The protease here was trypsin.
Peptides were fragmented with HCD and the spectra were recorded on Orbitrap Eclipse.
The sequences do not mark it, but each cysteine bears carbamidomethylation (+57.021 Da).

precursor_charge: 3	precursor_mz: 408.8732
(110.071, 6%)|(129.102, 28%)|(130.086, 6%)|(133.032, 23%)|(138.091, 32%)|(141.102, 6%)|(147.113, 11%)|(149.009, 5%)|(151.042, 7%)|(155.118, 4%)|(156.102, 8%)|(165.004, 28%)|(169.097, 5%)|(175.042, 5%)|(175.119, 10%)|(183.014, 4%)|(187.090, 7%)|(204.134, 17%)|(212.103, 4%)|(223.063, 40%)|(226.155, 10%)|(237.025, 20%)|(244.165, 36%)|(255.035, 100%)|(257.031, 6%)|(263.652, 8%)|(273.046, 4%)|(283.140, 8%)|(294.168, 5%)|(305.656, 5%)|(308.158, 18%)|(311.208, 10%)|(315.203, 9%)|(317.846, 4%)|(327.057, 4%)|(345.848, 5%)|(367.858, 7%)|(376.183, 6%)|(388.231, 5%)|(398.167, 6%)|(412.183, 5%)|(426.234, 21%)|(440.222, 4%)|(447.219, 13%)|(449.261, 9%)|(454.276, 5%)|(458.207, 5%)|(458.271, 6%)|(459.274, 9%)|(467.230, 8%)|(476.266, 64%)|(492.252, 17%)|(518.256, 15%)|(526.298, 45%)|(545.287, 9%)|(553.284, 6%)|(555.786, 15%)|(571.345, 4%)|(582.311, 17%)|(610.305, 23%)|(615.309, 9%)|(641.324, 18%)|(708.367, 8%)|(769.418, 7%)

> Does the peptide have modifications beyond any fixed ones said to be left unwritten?
The answer is no.

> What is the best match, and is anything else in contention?
GGGGRPGAPAAGDGK - high, 99%

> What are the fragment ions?
147.11 is y1; 204.13 is y2; 376.18 is y4; 447.22 is y5; 518.26 is y6; 615.31 is y7; 308.16 is y7^2; 555.79 is y13^2; 610.31 is b8; 305.66 is b8^2; 129.10 is y1-18; 130.09 is y1-17; 582.31 is a8

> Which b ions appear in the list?
b8.

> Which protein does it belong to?
Heterogeneous nuclear ribonucleoprotein U (HNRNPU, Q00839), residues 220 to 234.

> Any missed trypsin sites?
No.